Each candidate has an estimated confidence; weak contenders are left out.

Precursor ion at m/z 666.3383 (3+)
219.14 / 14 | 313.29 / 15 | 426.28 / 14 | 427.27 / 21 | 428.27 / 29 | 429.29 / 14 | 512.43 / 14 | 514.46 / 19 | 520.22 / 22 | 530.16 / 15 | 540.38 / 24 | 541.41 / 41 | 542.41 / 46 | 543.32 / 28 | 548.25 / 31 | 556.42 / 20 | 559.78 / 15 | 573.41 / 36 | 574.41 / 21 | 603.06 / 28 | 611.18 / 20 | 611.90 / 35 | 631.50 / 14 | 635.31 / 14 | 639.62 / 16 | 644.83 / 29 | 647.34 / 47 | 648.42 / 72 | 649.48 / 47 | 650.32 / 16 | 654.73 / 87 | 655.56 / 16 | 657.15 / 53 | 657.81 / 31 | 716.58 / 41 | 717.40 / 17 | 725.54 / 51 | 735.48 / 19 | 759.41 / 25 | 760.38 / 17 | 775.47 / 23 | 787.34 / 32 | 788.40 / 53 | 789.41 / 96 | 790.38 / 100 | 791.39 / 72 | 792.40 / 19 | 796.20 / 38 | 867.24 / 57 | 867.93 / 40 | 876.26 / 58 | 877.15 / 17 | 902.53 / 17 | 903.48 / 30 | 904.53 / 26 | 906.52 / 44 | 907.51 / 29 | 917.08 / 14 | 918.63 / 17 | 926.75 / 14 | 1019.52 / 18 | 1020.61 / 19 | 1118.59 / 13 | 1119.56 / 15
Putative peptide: FVSTLVQDSNGNSQLIM[Oxidation]K (99%)
PTMs: oxidation on M17; Chemical formula: C85H141N23O30S; Calculated monoisotopic mass: 1995.9935 Da; Mass error: -0.2 ppm; Bond coverage: 10 of 17; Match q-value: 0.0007; Measured neutral mass: 1995.993 Da; Residues the ladder does not order: F1-V2, S3-L5, D8-S9, G11-N12, I16-K18
Peak annotations: y4 at 520.22, y5 at 648.42, y6 at 735.48, y8 at 906.52, y9 at 1020.61, y11^2+ at 611.90, y13^2+ at 725.54, y16^2+ at 876.26, b5 at 548.25, b6 at 647.34, b7 at 775.47, b15^2+ at 796.20, a2 at 219.14, y8 isotope at 907.51

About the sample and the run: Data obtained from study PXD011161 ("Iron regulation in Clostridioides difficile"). Sample origin: Clostridioides difficile 050-P50-2011. The study examines how Clostridioides difficile adapts to iron limitation and what role the ferric uptake regulator Fur plays, using transcriptomics, proteomics and metabolomics. Wild type and a fur mutant were grown in minimal medium with low (0.2 µM) or high (15 µM) iron and harvested in exponential phase. Conditions of this sample: material: cells (cytoplasmic proteome); genotype: wild type; treatment: high iron; dose: 15 µM iron; time: exponential growth phase; medium: Clostridium difficile minimal medium (CDMM). The proteins had been digested by trypsin. Tandem mass spectra were obtained on LTQ Orbitrap Elite by means of CID fragmentation. Fragment tolerance: 0.5 m/z.